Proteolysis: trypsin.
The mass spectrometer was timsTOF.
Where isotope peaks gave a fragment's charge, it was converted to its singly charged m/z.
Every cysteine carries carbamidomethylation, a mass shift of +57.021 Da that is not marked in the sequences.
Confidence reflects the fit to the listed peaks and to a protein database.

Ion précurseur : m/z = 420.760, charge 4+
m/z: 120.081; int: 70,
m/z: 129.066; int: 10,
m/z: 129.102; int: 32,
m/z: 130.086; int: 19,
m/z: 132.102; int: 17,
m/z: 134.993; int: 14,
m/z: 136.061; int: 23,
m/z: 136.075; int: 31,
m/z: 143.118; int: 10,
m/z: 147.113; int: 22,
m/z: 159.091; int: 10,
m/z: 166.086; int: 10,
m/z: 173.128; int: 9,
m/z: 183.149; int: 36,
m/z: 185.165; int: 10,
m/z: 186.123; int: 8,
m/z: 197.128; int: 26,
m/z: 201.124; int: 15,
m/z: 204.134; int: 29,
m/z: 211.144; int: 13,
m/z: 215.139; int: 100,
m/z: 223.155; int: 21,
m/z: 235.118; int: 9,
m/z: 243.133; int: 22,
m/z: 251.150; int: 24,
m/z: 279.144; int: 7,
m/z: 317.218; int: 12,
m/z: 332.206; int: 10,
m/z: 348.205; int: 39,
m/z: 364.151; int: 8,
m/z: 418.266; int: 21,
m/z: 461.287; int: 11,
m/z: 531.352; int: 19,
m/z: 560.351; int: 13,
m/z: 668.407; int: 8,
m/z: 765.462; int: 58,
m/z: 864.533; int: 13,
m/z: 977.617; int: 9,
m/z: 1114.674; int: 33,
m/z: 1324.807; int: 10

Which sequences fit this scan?
  IEIPIHIVPHITIGK, probability 99%

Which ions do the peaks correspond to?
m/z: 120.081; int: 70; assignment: none,
m/z: 129.066; int: 10; assignment: none,
m/z: 129.102; int: 32; assignment: y(1)-H2O,
m/z: 130.086; int: 19; assignment: y(1)-NH3,
m/z: 132.102; int: 17; assignment: none,
m/z: 134.993; int: 14; assignment: none,
m/z: 136.061; int: 23; assignment: none,
m/z: 136.075; int: 31; assignment: none,
m/z: 143.118; int: 10; assignment: none,
m/z: 147.113; int: 22; assignment: y(1),
m/z: 159.091; int: 10; assignment: none,
m/z: 166.086; int: 10; assignment: none,
m/z: 173.128; int: 9; assignment: none,
m/z: 183.149; int: 36; assignment: internal IP-CO,
m/z: 185.165; int: 10; assignment: none,
m/z: 186.123; int: 8; assignment: y(2)-H2O,
m/z: 197.128; int: 26; assignment: internal VP,
m/z: 201.124; int: 15; assignment: y(4)-NH3^2,
m/z: 204.134; int: 29; assignment: y(2),
m/z: 211.144; int: 13; assignment: internal IP,
m/z: 215.139; int: 100; assignment: a(2),
m/z: 223.155; int: 21; assignment: internal IH-CO,
m/z: 235.118; int: 9; assignment: internal PH,
m/z: 243.133; int: 22; assignment: b(2),
m/z: 251.150; int: 24; assignment: internal IH,
m/z: 279.144; int: 7; assignment: none,
m/z: 317.218; int: 12; assignment: y(3),
m/z: 332.206; int: 10; assignment: none,
m/z: 348.205; int: 39; assignment: internal PIH,
m/z: 364.151; int: 8; assignment: none,
m/z: 418.266; int: 21; assignment: y(4),
m/z: 461.287; int: 11; assignment: internal IPIH,
m/z: 531.352; int: 19; assignment: y(5),
m/z: 560.351; int: 13; assignment: internal PIHIV,
m/z: 668.407; int: 8; assignment: y(6),
m/z: 765.462; int: 58; assignment: y(7),
m/z: 864.533; int: 13; assignment: y(8),
m/z: 977.617; int: 9; assignment: y(9),
m/z: 1114.674; int: 33; assignment: y(10),
m/z: 1324.807; int: 10; assignment: y(12)

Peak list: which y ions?
y1, y2, y3, y4, y5, y6, y7, y8, y9, y10 and y12.